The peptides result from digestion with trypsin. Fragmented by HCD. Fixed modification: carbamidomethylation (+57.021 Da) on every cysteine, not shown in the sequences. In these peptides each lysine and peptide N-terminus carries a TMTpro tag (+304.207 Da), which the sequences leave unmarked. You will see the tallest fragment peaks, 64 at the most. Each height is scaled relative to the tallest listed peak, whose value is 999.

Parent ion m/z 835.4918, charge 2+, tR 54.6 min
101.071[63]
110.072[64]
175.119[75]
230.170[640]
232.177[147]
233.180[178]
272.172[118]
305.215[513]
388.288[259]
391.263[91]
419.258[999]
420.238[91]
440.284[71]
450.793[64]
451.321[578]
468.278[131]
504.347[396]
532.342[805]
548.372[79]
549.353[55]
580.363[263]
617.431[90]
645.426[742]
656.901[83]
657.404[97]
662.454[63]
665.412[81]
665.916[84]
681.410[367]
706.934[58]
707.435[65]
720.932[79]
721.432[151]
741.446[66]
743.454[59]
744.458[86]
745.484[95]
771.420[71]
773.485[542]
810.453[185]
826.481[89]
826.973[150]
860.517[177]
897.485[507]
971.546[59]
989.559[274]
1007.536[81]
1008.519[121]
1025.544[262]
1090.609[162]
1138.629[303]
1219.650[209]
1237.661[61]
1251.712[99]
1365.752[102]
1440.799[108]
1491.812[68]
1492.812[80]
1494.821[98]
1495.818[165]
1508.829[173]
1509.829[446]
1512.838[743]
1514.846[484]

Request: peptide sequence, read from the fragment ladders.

With m/z 835.4918 and charge 2+, the precursor has a neutral mass of 1668.969 Da.

y series, reading in from the C-terminus, initial value water plus a proton (19.018):
y1 451.321: +432.303 = K(+304.21)
y2 580.363: +129.042 = E
y3 681.410: +101.047 = T
y4 810.453: +129.043 = E
y5 897.485: +87.032 = S
y6 1025.544: +128.059 = Q
y7 1138.629: +113.085 = L/I
y8 1251.712: +113.083 = L/I
Beyond the last y ion, up to the whole peptide (MH+): 418.26 = N with the terminal +304.21

For the b series, read from the N-terminus and start from a proton (1.007):
b1 419.258: +418.251 = N with the terminal +304.21
b2 532.342: +113.084 = L/I
b3 645.426: +113.084 = L/I
b4 773.485: +128.059 = Q
b5 860.517: +87.032 = S
b6 989.559: +129.042 = E
b7 1090.609: +101.050 = T
b8 1219.650: +129.041 = E
What is left from the last b ion to MH+ less water: 432.32 = K(+304.21)

Answer: the peptide is NILQSETEK, with calculated mass 1668.954 Da. Note that the steps do not separate L from I.

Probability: 90%
Explained peaks: 451.321: y1; 580.363: y2; 681.410: y3; 810.453: y4; 897.485: y5; 1025.544: y6; 1138.629: y7; 1251.712: y8; 419.258: b1; 532.342: b2; 645.426: b3; 773.485: b4; 860.517: b5; 989.559: b6; 1090.609: b7; 1219.650: b8; 1007.536: y6-18; 1008.519: y6-17; 971.546: b6-18; 391.263: a1; 504.347: a2; 617.431: a3; 826.481: parent-18^2; 826.973: parent-17^2; 101.071: immonium Q; 305.215: tag ion